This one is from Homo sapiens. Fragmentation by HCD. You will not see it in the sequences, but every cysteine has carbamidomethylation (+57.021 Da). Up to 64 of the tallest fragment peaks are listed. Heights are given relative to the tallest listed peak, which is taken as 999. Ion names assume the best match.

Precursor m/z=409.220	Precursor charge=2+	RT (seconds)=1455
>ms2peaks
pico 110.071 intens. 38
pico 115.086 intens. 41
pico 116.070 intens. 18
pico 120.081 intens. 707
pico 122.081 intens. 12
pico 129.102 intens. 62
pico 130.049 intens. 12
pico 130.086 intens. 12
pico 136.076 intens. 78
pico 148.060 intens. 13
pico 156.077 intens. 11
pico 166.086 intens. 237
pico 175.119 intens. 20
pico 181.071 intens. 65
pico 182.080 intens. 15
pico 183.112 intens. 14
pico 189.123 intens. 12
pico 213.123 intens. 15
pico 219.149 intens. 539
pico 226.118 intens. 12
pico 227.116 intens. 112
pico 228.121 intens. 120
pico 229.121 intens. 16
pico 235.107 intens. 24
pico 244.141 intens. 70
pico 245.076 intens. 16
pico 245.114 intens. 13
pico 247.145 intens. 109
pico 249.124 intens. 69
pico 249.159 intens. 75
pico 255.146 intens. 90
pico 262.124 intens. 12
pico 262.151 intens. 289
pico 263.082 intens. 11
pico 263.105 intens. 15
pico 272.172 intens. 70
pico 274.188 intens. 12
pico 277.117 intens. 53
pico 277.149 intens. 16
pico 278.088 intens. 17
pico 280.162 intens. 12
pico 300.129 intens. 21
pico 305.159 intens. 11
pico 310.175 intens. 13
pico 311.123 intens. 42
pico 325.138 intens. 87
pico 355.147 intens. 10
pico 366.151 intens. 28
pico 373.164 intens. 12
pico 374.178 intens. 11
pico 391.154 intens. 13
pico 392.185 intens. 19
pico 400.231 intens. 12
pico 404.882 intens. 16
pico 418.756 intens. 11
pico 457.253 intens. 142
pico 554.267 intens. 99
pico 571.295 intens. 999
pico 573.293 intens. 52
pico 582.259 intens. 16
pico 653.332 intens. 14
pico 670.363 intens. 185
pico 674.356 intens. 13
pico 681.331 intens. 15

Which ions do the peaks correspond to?
175.12 is y(1) +R | 272.17 is y(2) +P | 400.23 is y(3) +Q | 457.25 is y(4) +G | 571.30 is y(5) +N | 670.36 is y(6) +V | 247.15 is b(2) +FV | 255.15 is y(2)-NH3 | 554.27 is y(5)-NH3 | 653.33 is y(6)-NH3 | 219.15 is a(2) | 226.12 is internal QP | 300.13 is internal NGQ | 120.08 is imm. F

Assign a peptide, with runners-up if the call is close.
FVNGQPR - secure

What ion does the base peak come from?
The peak at m/z 571.295 belongs to y(5), i.e. the last 5 residues (NGQPR), charge 1+.

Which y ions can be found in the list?
y1, y2, y3, y4, y5 and y6.